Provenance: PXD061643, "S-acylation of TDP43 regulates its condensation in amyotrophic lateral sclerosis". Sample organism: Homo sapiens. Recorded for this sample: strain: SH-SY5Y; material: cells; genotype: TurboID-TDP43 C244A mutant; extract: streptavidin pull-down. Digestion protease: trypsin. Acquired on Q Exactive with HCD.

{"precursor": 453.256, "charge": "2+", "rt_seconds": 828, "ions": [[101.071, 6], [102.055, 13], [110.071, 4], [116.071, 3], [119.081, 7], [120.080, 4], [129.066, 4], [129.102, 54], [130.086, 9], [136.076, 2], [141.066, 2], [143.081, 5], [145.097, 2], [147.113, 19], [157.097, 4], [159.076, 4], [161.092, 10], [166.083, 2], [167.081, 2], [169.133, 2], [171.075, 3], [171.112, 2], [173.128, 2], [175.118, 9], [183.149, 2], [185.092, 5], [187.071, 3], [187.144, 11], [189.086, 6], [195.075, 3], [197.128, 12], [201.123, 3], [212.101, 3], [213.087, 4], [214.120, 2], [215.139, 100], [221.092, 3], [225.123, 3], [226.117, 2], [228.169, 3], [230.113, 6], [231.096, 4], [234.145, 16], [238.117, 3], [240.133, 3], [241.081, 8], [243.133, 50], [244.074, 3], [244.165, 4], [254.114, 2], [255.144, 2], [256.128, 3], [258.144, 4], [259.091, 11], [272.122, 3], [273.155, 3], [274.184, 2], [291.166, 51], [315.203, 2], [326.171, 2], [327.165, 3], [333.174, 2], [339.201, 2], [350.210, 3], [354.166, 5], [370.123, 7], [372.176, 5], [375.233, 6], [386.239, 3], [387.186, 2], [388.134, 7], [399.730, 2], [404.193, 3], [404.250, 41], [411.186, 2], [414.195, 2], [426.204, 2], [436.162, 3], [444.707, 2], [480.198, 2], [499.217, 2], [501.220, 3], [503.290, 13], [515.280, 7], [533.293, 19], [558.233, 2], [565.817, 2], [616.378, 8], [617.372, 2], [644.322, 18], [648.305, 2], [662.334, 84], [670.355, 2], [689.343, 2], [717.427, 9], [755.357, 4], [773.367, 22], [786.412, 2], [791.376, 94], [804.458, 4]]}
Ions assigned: y1 +R at 175.118, y2 +V at 274.184, y3 +T at 375.233, y4 +Q at 503.290, y5 +L at 616.378, y6 +T at 717.427, y7 +S at 804.458, b2 +TS at 189.086, y6-H2O^2+ at 350.210, b2-H2O at 171.075, b3-H2O at 272.122, a2 at 161.092, immonium Q at 101.071
Peptide matches:
#1 TSTLQTVR	0.90
Molecular formula: C37H68N12O14
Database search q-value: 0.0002
Source protein: NOP protein chaperone 1 (NOPCHAP1, Q8N5I9)
Species: Homo sapiens
Measured neutral mass: 904.497 Da